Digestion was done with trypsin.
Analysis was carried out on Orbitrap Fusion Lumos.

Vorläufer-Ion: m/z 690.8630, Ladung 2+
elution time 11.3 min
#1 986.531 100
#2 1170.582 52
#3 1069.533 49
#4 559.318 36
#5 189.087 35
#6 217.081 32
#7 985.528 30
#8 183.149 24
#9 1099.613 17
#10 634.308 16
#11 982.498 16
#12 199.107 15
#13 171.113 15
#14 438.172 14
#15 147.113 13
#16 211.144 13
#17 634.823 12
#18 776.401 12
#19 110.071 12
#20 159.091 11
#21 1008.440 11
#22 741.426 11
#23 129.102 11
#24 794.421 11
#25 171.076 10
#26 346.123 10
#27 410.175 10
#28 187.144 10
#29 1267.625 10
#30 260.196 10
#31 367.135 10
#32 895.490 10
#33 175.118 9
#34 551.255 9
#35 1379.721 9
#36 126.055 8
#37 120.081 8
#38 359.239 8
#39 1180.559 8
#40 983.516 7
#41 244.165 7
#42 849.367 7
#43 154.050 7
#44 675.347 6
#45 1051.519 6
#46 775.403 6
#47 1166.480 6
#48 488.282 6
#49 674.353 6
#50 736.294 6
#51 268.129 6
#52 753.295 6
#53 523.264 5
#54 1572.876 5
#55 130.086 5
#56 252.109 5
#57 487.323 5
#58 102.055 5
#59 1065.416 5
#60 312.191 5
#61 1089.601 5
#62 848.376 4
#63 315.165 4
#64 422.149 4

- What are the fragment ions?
  147.113: y(1), 260.196: y(2), 487.323: y(4), 794.421: y(6), 982.498: y(8), 1069.533: y(9), 1170.582: y(10), 1267.625: y(11), 211.144: b(2), 312.191: b(3), 1008.440: b(9), 129.102: y(1)-18, 130.086: y(1)-17, 1051.519: y(9)-18, 183.149: a(2), 422.149: int(C[Carbamidomethyl]FN), 488.282: int(FNLL), 120.081: Imm-F

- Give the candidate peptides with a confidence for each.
  LPTSSTC[Carbamidomethyl]FNLLK
Assignment confidence: very strong

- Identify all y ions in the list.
  y1, y2, y4, y6, y8, y9, y10 and y11.

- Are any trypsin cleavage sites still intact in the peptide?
  None.

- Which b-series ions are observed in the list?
  b2, b3 and b9.

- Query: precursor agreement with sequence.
  Theoretical m/z 690.8632; mass error -0.3 ppm.